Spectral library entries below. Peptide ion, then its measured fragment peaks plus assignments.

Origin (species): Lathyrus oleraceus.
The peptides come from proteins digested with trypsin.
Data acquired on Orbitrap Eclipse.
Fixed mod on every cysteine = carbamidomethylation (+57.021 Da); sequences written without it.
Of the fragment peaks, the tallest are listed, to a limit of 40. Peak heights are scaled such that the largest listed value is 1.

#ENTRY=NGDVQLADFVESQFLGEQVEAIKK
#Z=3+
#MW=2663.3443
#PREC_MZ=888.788
#m/z;intensité;attribution
120.0806;0.279;imm(F)
129.1019;0.189;y1-18
155.0448;0.274;b2-17
172.0717;0.692;b2
228.1343;0.149;VQ internal
229.1184;0.096;VE internal
270.0725;0.162;b3-17
275.2081;0.272;y2
287.0991;0.919;b3
300.1562;0.164;LAD internal
334.1399;0.175;ADF internal
358.1732;0.105;a4
386.1684;0.246;b4
388.2930;0.108;y3
411.1883;0.171;
428.2140;0.119;QLAD internal
459.3299;0.208;y4
497.2005;0.116;b5-17
514.2258;0.111;b5
558.2604;0.129;
588.3724;0.239;y5
627.3075;0.093;b6
657.3262;0.100;
687.4401;0.149;y6
727.3634;0.150;
803.4144;0.115;
815.4989;0.135;y7
926.5003;0.101;y16^2+
944.5400;0.140;y8
960.4449;0.091;b9
984.0099;0.124;y17^2+
1001.5613;1.000;y9
1019.5240;0.248;y18^2+
1076.0717;0.231;y19^2+
1114.6450;0.572;y10
1131.5862;0.183;y20-17^2+
1261.7150;0.487;y11
1389.7711;0.136;y12
1476.8038;0.380;y13
1605.8463;0.278;y14
Reliability: 0.99

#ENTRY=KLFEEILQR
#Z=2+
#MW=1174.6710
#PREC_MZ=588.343
#m/z;intensité;attribution
84.0803;0.240;imm(K-17)
86.0960;0.043;imm(L/I)
120.0805;0.052;imm(F)
129.1016;0.558;
136.0751;0.037;
169.1331;0.027;
173.1285;0.034;
175.1186;0.101;y1
197.1646;0.086;
201.1231;0.189;
224.1756;0.050;b2-18
225.1597;0.042;b2-17
229.1181;0.046;
231.1492;0.032;
233.1316;0.095;
234.1445;0.086;
242.1864;0.082;b2
261.1263;0.047;
277.1184;0.027;FE internal
289.1210;0.039;
303.1776;0.032;y2
371.2445;0.035;b3-18
376.1540;0.172;
389.2547;0.048;b3
399.2364;0.026;y3-17
416.2622;0.062;y3
430.2666;0.351;
442.2672;0.048;
529.3452;0.118;y4
556.3210;0.041;
579.3355;0.039;precursor-18^2+
579.8300;0.127;precursor-17^2+
586.3568;0.107;
658.3893;0.192;y5
687.4038;0.275;
787.4322;0.262;y6
800.4888;0.129;
934.5003;1.000;y7
947.5236;0.055;
1047.5837;0.394;y8
Reliability: 0.99

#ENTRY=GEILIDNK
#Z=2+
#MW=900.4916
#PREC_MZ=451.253
#m/z;intensité;attribution
84.0443;0.091;imm(E-18)
84.0806;0.161;imm(K-17)
86.0962;1.000;imm(L/I)
96.0442;0.051;
102.0549;0.082;imm(E)
120.0807;0.081;
124.0392;0.083;
129.1019;0.371;y1-18
130.0860;0.106;y1-17
136.0756;0.062;
141.0658;0.361;
147.1128;0.150;y1
159.0762;0.427;a2
175.1191;0.054;
187.0714;0.301;b2
197.1285;0.043;
199.1805;0.311;IL-28 internal
204.1344;0.044;
209.0921;0.033;
226.1188;0.096;
227.1756;0.163;IL internal
243.1442;0.032;y2-18
244.1296;0.110;y2-17
261.1559;0.545;y2
272.1611;0.042;a3
300.1557;0.194;b3
323.1357;0.063;
341.1463;0.072;
342.2033;0.047;LID internal
343.1618;0.045;IDN internal
359.1564;0.094;y3-17
376.1832;0.430;y3
456.2469;0.032;LIDN internal
472.2403;0.032;y4-17
489.2672;0.542;y4
499.2319;0.031;
551.2466;0.042;
585.3240;0.039;y5-17
602.3509;0.603;y5
715.4344;0.230;y6
Reliability: 0.99

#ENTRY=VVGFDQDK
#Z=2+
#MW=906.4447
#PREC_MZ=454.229
#m/z;intensité;attribution
84.0441;0.075;imm(Q-17)
84.0805;0.173;imm(K-17)
86.0598;0.054;
86.0962;0.145;
102.0548;0.039;
120.0806;0.137;imm(F)
122.0810;0.062;
129.1019;0.178;y1-18
130.0859;0.087;y1-17
136.0754;0.030;
141.0656;0.045;
147.1127;0.122;y1
171.1491;0.945;a2
175.1189;0.122;
177.1022;0.135;GF-28 internal
199.1440;0.137;b2
205.0968;0.049;GF internal
226.0824;0.031;
228.0980;0.034;
244.0929;0.109;DQ internal
262.1399;0.149;y2
320.1242;0.106;GFD internal
329.1932;0.219;
337.1503;0.075;
342.0930;0.049;
359.1194;0.088;DQD internal
372.1881;0.106;y3-18
373.1720;0.193;y3-17
390.1982;0.128;y3
436.1823;0.030;
441.2203;0.040;
478.7172;0.035;
488.1985;0.038;y4-17
505.2252;0.189;y4
524.2574;0.052;
563.2085;0.069;
652.2922;0.078;y5
709.3132;1.000;y6
752.3658;0.038;
808.3805;0.156;y7
Reliability: 0.99

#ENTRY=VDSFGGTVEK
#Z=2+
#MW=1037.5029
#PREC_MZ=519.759
#m/z;intensité;attribution
84.0806;0.197;imm(K-17)
86.0963;0.167;
120.0808;0.207;imm(F)
129.1020;0.244;y1-18
130.0861;0.090;y1-17
136.0757;0.067;
143.1179;0.083;
147.1130;0.119;y1
169.0972;0.348;
173.1288;0.080;
175.1190;0.057;
187.1079;0.439;a2
207.1130;0.260;
215.1030;0.568;b2
240.1348;0.081;
258.1455;0.116;y2-18
276.1558;0.160;y2
284.1248;0.124;b3-18
302.1356;0.150;b3
375.2249;0.120;y3
395.8281;0.075;
403.1983;0.139;
426.1993;0.048;
432.1894;0.058;
444.2184;0.080;
476.2731;0.078;y4
510.7676;0.056;
531.2567;0.071;
533.2943;0.156;y5
572.3051;0.054;y6-18
584.2325;0.102;
590.3160;1.000;y6
593.2411;0.151;
646.2847;0.063;b7-18
737.3839;0.370;y7
782.3853;0.126;
806.4048;0.066;y8-18
824.4156;0.977;y8
921.4325;0.176;y9-18
939.4427;0.550;y9
Reliability: 0.99